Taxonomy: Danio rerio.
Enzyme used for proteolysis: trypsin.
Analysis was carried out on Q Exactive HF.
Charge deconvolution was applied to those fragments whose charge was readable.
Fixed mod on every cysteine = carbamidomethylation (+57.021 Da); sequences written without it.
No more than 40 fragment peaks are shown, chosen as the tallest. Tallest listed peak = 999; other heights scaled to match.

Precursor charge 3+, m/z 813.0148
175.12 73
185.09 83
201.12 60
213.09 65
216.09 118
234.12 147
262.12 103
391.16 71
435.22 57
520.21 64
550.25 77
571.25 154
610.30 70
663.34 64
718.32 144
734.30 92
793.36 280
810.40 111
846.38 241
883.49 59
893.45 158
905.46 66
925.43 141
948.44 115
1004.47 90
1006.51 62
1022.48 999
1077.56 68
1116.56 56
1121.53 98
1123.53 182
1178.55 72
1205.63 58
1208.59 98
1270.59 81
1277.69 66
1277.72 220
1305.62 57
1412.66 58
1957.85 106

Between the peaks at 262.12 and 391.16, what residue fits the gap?
The difference is 129.04, which corresponds to glutamate (E), residue mass 129.04.

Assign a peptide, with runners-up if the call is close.
NFEEVDICCFTPDFLDNSSK
Conf.: 99%

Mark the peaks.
{"435.22": "y4", "550.25": "y5", "663.34": "y6", "810.40": "y7", "925.43": "y8", "1022.48": "y9", "1123.53": "y10", "1270.59": "y11", "262.12": "b2", "391.16": "b3", "520.21": "b4", "734.30": "b6", "793.36": "y7-NH3", "1004.47": "y9-H2O", "234.12": "a2", "185.09": "internal-PD-CO", "213.09": "internal-PD"}

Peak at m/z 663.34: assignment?
The signal at m/z 663.34 corresponds to y6, namely the last 6 residues (LDNSSK), charge 1+.

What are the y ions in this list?
y4, y5, y6, y7, y8, y9, y10 and y11.

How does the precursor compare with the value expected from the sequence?
Theory gives m/z 813.0156; the error is then -1.0 ppm.

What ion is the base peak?
The ion y9 accounts for m/z 1022.48: the last 9 residues (PDFLDNSSK), charge 1+.